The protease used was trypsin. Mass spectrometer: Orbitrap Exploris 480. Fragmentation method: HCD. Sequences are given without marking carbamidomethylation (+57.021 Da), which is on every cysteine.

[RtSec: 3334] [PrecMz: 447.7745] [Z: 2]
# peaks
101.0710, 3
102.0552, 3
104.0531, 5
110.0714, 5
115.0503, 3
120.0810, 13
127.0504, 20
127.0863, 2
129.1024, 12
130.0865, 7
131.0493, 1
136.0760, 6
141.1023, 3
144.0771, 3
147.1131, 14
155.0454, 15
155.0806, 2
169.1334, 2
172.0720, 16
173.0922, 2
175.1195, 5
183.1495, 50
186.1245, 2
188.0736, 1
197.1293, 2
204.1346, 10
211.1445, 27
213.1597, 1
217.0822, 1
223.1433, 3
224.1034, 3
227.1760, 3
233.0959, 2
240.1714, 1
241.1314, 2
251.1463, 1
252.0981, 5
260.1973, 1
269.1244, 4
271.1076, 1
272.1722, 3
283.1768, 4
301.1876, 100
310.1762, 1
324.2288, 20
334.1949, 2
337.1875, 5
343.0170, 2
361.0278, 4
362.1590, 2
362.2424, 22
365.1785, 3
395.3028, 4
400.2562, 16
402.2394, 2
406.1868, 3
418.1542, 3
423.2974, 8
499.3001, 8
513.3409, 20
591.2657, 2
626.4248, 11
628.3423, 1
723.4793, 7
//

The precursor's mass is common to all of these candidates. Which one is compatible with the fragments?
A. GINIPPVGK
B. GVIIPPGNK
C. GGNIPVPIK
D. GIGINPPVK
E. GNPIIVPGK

Choice E (GNPIIVPGK).

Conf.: confident
Ions assigned: internal PG-CO at 127.0863, y1-H2O at 129.1024, y1-NH3 at 130.0865, a2 at 144.0771, y1 at 147.1131, b2-NH3 at 155.0454, internal PG at 155.0806, internal VP-CO at 169.1334, b2 at 172.0720, internal PI-CO at 183.1495, y2-H2O at 186.1245, internal VP at 197.1293, y2 at 204.1346, internal PI at 211.1445, internal IV at 213.1597, internal II at 227.1760, a3 at 241.1314, b3-NH3 at 252.0981, b3 at 269.1244, y3-H2O at 283.1768, y3 at 301.1876, internal PII at 324.2288, y7²⁺ at 362.2424, b4-NH3 at 365.1785, y4 at 400.2562, internal PIIV at 423.2974, y5 at 513.3409, y6 at 626.4248, y7 at 723.4793